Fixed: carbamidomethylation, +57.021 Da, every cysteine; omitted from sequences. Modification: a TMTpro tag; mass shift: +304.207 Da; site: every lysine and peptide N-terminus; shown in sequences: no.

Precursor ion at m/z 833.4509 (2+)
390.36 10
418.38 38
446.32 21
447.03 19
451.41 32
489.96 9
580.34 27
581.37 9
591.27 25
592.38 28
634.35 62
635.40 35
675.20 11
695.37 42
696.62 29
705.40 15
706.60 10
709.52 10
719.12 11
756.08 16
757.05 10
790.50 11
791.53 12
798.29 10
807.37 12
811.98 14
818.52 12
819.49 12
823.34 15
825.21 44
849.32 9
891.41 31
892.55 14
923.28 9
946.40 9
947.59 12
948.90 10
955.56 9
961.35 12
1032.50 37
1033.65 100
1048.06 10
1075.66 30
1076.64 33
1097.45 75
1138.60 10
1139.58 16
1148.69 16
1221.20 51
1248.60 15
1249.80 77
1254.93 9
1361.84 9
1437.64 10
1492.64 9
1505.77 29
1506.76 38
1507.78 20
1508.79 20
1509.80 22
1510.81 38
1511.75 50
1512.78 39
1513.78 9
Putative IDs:
1. ITDAIQEWVMR - 0.99
Modified residues: only the fixed ones | Elemental formula: C68[13C]7H121N17[15N]2O21S | Error: -0.5 ppm | Matched intensity: 19% | Bonds covered: 6 of 10 | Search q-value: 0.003 | Cleavage: one end was not made by the enzyme
Fragment assignments: 634.35 [b3] | 418.38 [b1] | 1032.50 [y8] | 1075.66 [b7] | 591.27 [y4] | 1248.60 [y10] | 705.40 [b4] | 961.35 [y7] | 818.52 [b5] | 790.50 [a5] | 390.36 [a1] | 946.40 [b6]

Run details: Biological source: Homo sapiens. Sample details: material: cultured cells; health: pancreatic ductal adenocarcinoma (KRAS mutant); extract: total peptides (global proteome); multiplexed conditions: SCH772984 1 uM vs vehicle (DMSO), 1 h and 24 h; fraction: 16. The proteins were cleaved with trypsin. MS2 spectra: CID, acquired on Orbitrap Fusion Lumos. Low-resolution MS/MS; allow 0.5 m/z on fragment masses.